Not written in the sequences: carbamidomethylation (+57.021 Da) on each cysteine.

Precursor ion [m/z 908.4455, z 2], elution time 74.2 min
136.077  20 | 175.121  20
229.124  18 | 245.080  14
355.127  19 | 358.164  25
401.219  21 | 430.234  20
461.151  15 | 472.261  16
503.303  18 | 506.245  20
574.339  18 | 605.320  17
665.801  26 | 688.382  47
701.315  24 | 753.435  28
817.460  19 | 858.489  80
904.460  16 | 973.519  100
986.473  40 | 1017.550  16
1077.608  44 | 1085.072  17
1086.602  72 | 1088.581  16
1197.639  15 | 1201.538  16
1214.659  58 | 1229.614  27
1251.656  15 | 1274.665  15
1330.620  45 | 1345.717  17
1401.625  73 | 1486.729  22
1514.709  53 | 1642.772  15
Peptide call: [+42.0106]-ADGSLTGGGLEAAAMAPER, very likely
Cleavages seen: 5 of 18
Source protein: SHC SH2 domain-binding protein 1 (SHCBP1, Q8NEM2)
Species: Homo sapiens
Observed mass: 1814.876 Da
Order not fixed by the main ion series: A1-T6, G9-M15, P17-E18
Ions assigned: 1229.614 [y13], 701.315 [b8], 401.219 [y3], 175.121 [y1], 355.127 [b4-H2O], 472.261 [y4]

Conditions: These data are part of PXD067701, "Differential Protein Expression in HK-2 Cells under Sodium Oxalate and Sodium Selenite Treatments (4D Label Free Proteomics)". The sample is from Homo sapiens. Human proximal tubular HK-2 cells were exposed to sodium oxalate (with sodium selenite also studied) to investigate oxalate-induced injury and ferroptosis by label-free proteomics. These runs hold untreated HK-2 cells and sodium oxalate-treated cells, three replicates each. Sample conditions: strain: HK-2; material: cells. Enzyme: trypsin. Data were collected with HCD fragmentation on Q Exactive.